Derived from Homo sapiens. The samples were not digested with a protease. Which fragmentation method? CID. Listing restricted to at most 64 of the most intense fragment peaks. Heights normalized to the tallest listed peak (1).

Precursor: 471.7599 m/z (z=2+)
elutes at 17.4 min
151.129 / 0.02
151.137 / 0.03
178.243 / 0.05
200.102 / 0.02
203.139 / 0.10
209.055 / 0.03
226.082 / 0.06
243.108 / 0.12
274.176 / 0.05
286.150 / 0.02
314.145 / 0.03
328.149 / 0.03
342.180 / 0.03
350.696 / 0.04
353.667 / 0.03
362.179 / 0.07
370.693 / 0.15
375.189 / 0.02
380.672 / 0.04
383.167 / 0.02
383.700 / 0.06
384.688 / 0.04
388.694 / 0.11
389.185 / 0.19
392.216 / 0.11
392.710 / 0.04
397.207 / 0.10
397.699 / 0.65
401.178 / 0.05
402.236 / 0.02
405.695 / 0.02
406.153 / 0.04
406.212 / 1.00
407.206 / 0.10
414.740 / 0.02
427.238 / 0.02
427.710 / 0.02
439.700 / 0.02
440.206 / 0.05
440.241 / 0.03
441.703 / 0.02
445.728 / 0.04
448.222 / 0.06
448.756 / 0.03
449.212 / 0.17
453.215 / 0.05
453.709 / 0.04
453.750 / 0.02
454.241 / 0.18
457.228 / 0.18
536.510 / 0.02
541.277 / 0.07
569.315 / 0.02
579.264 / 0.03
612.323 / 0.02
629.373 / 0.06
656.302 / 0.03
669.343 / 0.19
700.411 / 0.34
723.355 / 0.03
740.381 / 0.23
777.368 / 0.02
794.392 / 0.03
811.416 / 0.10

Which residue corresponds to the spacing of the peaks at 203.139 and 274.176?
Peak-to-peak difference 71.037; matches alanine (A), residue mass 71.037.

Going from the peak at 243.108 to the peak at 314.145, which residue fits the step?
The step is 71.037; alanine (A) has residue mass 71.037 and matches it.

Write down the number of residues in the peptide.
A total of 9 residues.

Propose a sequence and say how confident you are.
NQARAQAAL
Probability correct: 0.99

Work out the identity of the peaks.
203.14 → y2
274.18 → y3
402.24 → y4
629.37 → y6
700.41 → y7
414.74 → y8++
243.11 → b2
314.15 → b3
669.34 → b6
740.38 → b7
370.69 → b7++
811.42 → b8
406.21 → b8++
226.08 → b2-NH3
723.36 → b7-NH3
362.18 → b7-NH3++
794.39 → b8-NH3
397.21 → b8-H2O++
397.70 → b8-NH3++
286.15 → a3
200.10 → int(QA)
342.18 → int(AQAA)
427.24 → int(QARA)